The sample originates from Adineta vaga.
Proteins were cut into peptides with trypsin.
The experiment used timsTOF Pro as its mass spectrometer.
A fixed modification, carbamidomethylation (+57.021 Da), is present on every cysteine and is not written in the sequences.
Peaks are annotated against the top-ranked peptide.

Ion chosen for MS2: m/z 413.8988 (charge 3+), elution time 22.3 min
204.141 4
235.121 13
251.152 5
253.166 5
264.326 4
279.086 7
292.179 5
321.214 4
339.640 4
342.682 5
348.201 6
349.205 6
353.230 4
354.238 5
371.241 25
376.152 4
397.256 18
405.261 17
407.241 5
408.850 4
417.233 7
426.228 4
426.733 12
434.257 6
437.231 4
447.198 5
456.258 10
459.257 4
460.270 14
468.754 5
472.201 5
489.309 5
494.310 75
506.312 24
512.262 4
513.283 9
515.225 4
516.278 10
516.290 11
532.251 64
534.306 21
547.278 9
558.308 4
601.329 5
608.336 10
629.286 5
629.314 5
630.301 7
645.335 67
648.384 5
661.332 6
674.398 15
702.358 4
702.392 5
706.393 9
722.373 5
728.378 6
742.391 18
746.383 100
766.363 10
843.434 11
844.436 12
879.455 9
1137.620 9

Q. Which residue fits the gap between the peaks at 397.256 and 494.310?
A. The difference is 97.054, which corresponds to proline (P), residue mass 97.053.

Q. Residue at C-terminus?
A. K (lysine).

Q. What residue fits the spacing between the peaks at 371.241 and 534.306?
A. The spacing of 163.065 matches tyrosine (Y), whose residue mass is 163.063.

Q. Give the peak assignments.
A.
- y3 +HIK, 397.256
- y4 +P, 494.310
- y6 +PD, 706.393
- y8²⁺ +RY, 513.283
- b3 +TIR, 371.241
- b4 +Y, 534.306
- b6 +PD, 746.383
- b7 +P, 843.434
- y7-H2O²⁺, 426.228
- b3-H2O, 353.230
- b4-H2O, 516.290
- b6-H2O, 728.378
- a4, 506.312
- PHI internal, 348.201
- YPD internal, 376.152
- PDPH internal, 447.198
- RYPD internal, 532.251

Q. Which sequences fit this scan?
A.
#1 TIRYPDPHIK | 98%

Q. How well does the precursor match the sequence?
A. Error in ppm: -2.1 (calculated m/z 413.8997).

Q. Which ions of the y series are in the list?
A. y3, y4, y6 and y8.

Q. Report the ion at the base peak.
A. That peak, m/z 746.383, is b6: the first 6 residues (TIRYPD), charge 1+.

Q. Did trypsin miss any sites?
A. Cleavage did not occur after R3; the total is 1.